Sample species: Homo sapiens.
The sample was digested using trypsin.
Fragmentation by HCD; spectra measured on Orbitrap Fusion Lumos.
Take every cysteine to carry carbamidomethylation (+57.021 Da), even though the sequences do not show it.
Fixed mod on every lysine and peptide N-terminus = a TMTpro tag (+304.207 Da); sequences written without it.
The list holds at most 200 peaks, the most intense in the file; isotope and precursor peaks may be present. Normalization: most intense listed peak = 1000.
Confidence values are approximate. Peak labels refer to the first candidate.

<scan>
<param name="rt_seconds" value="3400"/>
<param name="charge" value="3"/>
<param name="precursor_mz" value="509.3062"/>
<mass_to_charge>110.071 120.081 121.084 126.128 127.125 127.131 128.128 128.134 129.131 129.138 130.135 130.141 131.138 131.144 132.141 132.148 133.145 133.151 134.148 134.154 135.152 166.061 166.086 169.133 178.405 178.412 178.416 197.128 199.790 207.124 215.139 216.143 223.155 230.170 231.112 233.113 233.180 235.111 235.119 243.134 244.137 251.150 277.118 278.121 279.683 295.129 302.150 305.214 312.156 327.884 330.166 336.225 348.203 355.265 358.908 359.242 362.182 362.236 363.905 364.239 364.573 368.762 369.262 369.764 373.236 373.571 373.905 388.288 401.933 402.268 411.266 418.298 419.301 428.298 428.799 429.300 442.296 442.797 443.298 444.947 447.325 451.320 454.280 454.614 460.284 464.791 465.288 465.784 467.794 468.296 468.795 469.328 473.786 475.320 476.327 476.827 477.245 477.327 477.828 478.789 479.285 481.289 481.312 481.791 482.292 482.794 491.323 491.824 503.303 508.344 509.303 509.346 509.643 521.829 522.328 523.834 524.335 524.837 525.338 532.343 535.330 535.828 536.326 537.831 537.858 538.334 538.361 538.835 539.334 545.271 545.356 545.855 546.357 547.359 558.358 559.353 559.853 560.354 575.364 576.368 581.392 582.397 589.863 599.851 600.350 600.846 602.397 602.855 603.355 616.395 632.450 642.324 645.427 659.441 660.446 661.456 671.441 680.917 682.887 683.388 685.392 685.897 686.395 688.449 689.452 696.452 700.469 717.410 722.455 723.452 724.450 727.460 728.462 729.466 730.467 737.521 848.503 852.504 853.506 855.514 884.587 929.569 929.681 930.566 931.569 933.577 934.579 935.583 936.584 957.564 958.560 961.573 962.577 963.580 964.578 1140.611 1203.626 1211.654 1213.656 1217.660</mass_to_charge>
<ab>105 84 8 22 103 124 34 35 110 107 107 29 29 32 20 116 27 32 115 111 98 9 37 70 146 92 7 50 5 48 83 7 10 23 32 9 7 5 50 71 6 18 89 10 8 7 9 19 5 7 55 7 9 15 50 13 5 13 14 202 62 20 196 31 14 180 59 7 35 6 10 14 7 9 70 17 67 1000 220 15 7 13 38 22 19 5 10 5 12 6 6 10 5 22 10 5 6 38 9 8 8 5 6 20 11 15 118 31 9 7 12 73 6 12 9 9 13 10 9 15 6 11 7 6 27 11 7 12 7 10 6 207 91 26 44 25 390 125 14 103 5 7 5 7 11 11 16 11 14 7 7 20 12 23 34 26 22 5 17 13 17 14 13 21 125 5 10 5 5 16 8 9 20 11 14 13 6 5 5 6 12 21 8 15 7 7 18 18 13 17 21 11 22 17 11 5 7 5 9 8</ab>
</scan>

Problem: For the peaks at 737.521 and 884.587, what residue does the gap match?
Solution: Between the peaks lies a gap of 147.066, matching phenylalanine (F), for which the residue mass is 147.068.

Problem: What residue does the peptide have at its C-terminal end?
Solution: It is phenylalanine (F).

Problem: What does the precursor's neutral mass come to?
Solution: The neutral mass is 1524.897 Da, from (m/z − 1.00728) × 3.

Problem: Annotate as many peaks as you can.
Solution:
y1 166.09
y2 295.13
y4 545.27
y5 642.32
b1 737.52
b1++ 369.26
b2 884.59
b2++ 442.80
b3++ 491.32
b4++ 559.85
b5++ 616.40
b6++ 680.92
y2-H2O 277.12
parent-H2O+++ 503.30
parent+++ 509.30
int PH-CO 207.12
int LE-CO 215.14
int HL-CO 223.16
int PH 235.12
int LE 243.13
int HL 251.15
int PHL 348.20
int PHLE 477.25
immonium H 110.07
immonium F 120.08
cleaved tag 305.21
tag reporter 126.13
tag reporter 127.13
tag reporter 127.13
tag reporter 128.13
tag reporter 128.13
tag reporter 129.13
tag reporter 129.14
tag reporter 130.14
tag reporter 130.14
tag reporter 131.14
tag reporter 131.14
tag reporter 132.14
tag reporter 132.15
tag reporter 133.15
tag reporter 133.15
tag reporter 134.15
tag reporter 134.15
tag reporter 135.15
immonium F iso1 121.08
int LE-CO iso1 216.14
int LE iso1 244.14
y2-H2O iso1 278.12
b1++ iso1 369.76
b2++ iso1 443.30
b3++ iso1 491.82
b4++ iso1 560.35

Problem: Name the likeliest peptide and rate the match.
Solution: KFPHLEF (confidence 0.85)

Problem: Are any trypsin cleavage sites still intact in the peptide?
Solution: 1, on the C-terminal side of K1.

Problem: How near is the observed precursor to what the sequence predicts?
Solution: From the calculated m/z, 509.3056, an error of +1.2 ppm follows.